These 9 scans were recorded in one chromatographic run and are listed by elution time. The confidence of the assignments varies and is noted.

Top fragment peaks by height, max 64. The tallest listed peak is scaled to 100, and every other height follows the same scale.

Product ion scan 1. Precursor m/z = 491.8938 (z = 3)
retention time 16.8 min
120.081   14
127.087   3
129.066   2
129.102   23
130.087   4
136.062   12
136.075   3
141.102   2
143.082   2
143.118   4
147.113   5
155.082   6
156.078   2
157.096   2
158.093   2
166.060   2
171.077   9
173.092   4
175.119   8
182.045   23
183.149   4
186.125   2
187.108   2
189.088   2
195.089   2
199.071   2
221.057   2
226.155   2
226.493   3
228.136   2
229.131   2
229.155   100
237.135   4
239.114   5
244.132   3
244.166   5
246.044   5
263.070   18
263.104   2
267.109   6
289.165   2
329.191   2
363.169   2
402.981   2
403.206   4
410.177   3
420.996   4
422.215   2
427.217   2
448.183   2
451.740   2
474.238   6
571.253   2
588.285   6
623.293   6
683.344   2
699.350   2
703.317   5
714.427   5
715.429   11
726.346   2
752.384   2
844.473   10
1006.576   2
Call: VHGAGSNFDNANGGR at M+1
Confidence: 99%
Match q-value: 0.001
What each peak is:
Imm-F: 120.081
y1: 175.119
y6: 588.285
y5: 474.238
b7: 623.293
y7: 703.317
y4: 403.206
b2: 237.135
y1-NH3: 158.093
y6-NH3: 571.253
b5: 422.215
y3: 289.165

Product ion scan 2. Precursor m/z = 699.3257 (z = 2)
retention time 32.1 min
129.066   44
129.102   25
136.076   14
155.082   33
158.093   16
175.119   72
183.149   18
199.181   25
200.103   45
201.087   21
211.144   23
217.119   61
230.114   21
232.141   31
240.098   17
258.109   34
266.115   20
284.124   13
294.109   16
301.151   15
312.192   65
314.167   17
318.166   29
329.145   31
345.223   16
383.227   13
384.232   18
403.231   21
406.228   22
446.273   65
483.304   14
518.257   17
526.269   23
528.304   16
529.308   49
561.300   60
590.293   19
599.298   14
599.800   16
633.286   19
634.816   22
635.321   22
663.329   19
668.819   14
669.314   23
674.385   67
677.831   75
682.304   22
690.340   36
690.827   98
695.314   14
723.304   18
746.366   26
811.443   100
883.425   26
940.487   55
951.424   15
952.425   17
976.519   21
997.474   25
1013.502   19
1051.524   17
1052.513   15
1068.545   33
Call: unknown

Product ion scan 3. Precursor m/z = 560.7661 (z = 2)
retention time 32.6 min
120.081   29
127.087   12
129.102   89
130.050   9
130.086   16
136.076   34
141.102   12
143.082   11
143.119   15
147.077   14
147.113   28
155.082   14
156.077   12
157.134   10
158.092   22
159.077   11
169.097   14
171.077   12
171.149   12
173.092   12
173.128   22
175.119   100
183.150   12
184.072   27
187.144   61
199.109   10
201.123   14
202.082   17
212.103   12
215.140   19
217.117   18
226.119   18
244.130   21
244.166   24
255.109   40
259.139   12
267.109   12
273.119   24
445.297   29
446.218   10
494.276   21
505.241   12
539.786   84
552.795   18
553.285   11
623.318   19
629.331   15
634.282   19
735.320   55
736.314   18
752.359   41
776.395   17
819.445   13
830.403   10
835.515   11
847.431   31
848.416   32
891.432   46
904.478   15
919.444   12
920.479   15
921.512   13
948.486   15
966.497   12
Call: [Carbamyl]-ASALTESNER
Confidence: 80%
What each peak is:
y1: 175.119
y6: 735.320
b3-H2O: 255.109
y7: 848.416
b2-H2O: 184.072
b3: 273.119
y1-NH3: 158.092
y5: 634.282
b2: 202.082
y4: 505.241
y8: 919.444
y7-H2O: 830.403

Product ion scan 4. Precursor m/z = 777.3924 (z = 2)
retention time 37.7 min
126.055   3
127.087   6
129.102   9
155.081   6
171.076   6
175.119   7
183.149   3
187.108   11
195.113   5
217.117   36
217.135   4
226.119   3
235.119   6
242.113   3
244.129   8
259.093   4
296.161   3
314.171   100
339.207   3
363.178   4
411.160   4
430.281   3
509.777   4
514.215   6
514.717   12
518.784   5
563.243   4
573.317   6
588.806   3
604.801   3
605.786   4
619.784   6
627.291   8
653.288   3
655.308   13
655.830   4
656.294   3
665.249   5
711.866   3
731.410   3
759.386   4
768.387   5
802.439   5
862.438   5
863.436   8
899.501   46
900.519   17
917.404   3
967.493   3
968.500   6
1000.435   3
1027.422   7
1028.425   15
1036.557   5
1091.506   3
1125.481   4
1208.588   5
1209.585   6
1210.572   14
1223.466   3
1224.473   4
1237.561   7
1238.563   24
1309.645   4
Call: MLTGDHPATAEAIAR
Confidence: 99%
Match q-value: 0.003 | Cleavage: one end was not made by the enzyme
What each peak is:
y9: 899.501
y1: 175.119
y12 M+1: 1209.585
y10: 1036.557
prec-H2O^2+: 768.387
y8: 802.439
y10^2+: 518.784
y12: 1208.588
y13: 1309.645
y10-H2O^2+: 509.777
a2: 217.135
y12^2+: 604.801
y14^2+: 711.866
y7: 731.410
y4: 430.281

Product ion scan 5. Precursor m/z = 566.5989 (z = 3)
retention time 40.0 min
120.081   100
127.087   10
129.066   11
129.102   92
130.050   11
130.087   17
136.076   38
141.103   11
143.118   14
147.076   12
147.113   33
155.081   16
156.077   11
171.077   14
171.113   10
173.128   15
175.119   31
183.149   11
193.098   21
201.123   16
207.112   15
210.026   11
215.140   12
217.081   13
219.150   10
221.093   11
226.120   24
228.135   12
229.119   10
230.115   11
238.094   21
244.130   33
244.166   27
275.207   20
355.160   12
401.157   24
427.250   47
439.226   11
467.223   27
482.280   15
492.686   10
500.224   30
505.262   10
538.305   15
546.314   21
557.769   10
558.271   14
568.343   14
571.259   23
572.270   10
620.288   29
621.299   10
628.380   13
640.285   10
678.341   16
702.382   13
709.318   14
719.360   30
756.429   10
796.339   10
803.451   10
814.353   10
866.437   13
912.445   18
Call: [Carbamyl]-GHYVASSSFVDDDKK
Confidence: 85%
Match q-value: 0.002
What each peak is:
Imm-F: 120.081
y1-H2O: 129.102
Imm-Y: 136.076
y4-H2O^2+: 244.130
y1: 147.113
b4: 500.224
y6: 719.360
y5: 620.288
b3: 401.157
b5: 571.259
b2: 238.094
y2: 275.207
y1-NH3: 130.087
y7: 866.437
b8-H2O: 814.353
y4: 505.262
b6-H2O: 640.285

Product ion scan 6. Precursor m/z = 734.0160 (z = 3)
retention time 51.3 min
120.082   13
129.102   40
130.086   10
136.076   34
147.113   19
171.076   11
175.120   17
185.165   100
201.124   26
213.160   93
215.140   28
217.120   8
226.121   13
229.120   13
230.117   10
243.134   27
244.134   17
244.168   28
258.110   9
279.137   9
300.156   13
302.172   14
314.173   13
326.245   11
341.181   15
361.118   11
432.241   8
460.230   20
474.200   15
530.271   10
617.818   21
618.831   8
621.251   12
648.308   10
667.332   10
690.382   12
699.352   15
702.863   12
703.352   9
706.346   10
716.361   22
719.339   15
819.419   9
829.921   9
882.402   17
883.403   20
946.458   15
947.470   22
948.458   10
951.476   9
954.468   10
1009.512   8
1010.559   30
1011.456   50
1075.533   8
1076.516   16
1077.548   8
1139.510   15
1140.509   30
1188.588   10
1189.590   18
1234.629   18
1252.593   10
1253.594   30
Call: DLGQC[Carbamidomethyl]EVYPQTLQHSPNGR at M+1
Confidence: 90%
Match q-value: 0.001
What each peak is:
Imm-Y: 136.076
a2: 201.124
y11^2+: 617.818
y11: 1234.629
y1: 175.120
y12^2+: 699.352
b2: 229.120
y5: 530.271
y16-H2O^2+: 948.458
y6: 667.332
y9: 1009.512

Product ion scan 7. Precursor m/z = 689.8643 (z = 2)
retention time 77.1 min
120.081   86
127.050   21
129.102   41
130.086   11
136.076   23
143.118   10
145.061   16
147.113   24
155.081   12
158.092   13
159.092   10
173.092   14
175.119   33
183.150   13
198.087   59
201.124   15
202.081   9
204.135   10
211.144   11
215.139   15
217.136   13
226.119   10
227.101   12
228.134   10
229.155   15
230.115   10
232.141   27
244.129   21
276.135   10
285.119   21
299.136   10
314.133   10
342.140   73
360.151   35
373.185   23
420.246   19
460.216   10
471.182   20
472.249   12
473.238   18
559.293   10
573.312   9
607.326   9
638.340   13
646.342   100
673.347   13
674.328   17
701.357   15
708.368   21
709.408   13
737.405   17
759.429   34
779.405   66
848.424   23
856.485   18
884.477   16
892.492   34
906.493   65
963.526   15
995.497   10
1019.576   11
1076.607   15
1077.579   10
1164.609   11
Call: [Carbamyl]-TASGIFLPESSVK
Confidence: 90%
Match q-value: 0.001
What each peak is:
y6: 646.342
Imm-F: 120.081
b4-H2O: 342.140
y8: 906.493
b2-H2O: 198.087
y1-H2O: 129.102
b4: 360.151
y7: 759.429
y1: 147.113
b3-H2O: 285.119
y4: 420.246
b5: 473.238
b1: 145.061
y10: 1076.607
y2-NH3: 229.155
internal LP-CO: 183.150
internal PE: 227.101
y1-NH3: 130.086
internal LP: 211.144
y9: 1019.576
internal PES: 314.133
y11-H2O^2+: 573.312

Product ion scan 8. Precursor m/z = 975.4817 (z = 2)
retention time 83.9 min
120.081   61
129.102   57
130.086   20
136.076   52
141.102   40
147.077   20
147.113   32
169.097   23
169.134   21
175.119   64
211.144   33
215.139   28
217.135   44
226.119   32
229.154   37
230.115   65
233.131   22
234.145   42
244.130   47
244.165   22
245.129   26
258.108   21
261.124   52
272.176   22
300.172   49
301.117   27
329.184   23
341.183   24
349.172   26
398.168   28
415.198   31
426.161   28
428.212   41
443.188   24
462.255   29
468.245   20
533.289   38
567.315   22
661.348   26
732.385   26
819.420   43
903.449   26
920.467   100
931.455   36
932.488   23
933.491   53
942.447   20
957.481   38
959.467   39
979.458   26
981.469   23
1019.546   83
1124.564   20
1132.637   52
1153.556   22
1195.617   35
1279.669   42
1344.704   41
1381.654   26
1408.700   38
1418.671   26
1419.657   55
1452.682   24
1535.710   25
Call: none found

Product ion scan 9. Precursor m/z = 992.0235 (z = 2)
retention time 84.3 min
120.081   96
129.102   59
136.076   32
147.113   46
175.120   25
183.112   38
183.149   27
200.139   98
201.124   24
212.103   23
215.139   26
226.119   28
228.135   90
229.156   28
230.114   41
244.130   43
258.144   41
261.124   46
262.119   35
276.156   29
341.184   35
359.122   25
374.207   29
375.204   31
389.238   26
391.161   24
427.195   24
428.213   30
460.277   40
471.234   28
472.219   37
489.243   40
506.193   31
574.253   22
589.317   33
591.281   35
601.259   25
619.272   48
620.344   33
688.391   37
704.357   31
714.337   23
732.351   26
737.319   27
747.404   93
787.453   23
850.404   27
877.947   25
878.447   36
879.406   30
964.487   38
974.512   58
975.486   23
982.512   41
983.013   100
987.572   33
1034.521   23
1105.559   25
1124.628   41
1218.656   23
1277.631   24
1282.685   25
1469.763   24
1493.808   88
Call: QVFNPNSAHSIVVEALEK at M+1
Confidence: 99%
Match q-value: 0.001
What each peak is:
prec-NH3^2+: 983.013
a2: 200.139
Imm-F: 120.081
y14^2+: 747.404
b2: 228.135
y14: 1493.808
y1-H2O: 129.102
y1: 147.113
prec-H2O^2+: 982.512
y2-H2O: 258.144
y10: 1124.628
y4: 460.277
b4: 489.243
internal SI-H2O: 183.112
b4-NH3: 472.219
y6: 688.391
y16^2+ M+1: 878.447
internal FN: 262.119
y5: 589.317
y9: 987.572
b3: 375.204
y2: 276.156
b4-H2O: 471.234
y3: 389.238
y12: 1282.685
y16^2+: 877.947
b12-NH3: 1277.631
internal SI: 201.124
internal NP: 212.103
y7: 787.453

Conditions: The biological material was derived from Sporothrix sp. The protease used was trypsin. The fragmentation method was HCD, and the measurements were made on Orbitrap Exploris 480.